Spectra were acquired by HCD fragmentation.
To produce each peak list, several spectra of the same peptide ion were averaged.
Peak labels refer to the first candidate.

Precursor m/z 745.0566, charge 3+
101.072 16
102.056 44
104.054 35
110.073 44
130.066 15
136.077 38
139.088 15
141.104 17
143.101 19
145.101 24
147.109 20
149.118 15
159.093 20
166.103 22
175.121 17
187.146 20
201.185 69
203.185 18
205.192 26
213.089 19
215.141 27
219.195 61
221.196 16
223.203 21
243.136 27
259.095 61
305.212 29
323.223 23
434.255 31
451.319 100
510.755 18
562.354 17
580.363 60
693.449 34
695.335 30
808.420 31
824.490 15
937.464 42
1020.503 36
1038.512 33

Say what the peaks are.
E immonium at 102.056 | M immonium at 104.054 | whole tag at 305.212 | b(1) at 434.255 | y(1) at 451.319 | y(2)-H2O at 562.354 | y(2) at 580.363 | y(3) at 693.449 | b(3) at 695.335 | b(4) at 808.420 | y(4) at 824.490 | b(5) at 937.464 | b(6)-H2O at 1020.503 | b(6) at 1038.512

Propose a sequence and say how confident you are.
(itraq8)-EC(cam)TLETLEEMLEK(itraq8), 99%